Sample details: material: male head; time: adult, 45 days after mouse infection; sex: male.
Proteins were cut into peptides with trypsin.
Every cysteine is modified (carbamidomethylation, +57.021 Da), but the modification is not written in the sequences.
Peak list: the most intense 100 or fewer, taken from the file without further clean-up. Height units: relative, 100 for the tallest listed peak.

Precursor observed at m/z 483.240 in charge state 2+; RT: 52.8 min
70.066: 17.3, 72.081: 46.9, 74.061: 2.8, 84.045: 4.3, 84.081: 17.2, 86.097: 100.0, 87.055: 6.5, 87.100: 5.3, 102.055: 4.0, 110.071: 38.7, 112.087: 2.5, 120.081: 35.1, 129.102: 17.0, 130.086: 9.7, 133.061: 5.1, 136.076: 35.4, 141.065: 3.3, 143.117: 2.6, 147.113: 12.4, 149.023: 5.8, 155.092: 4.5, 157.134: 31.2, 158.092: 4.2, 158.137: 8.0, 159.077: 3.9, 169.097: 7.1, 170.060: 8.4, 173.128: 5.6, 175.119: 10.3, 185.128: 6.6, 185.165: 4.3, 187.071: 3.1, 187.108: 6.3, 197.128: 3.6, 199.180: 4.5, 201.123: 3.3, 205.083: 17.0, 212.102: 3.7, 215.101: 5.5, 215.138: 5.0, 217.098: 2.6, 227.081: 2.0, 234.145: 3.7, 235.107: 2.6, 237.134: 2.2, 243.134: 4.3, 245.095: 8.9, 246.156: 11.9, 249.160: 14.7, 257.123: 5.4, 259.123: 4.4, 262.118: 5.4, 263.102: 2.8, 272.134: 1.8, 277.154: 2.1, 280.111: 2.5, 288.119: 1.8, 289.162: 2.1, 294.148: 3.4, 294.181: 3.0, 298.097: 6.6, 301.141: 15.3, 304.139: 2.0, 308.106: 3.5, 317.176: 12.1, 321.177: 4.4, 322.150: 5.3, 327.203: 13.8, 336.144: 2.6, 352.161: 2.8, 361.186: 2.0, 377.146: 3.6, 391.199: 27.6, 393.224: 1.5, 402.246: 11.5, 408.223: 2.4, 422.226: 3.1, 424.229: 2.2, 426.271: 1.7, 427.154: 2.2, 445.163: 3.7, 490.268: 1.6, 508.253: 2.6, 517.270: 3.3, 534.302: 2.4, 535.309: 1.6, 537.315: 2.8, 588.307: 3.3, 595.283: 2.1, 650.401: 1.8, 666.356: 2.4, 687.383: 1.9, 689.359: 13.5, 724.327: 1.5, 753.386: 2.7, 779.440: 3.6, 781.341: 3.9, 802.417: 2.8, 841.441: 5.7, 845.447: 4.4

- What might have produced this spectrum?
  - HCFLNFK | 0.90

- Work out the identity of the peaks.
    147.113 y1
  294.181 y2
  408.223 y3
  298.097 b2
  445.163 b3
  129.102 y1-H2O
  130.086 y1-NH3
  277.154 y2-NH3
  391.199 y3-NH3
  427.154 b3-H2O
  84.081 imm. K-NH3
  86.097 imm. L/I
  87.055 imm. N
  110.071 imm. H
  120.081 imm. F
  87.100 imm. L/I M+1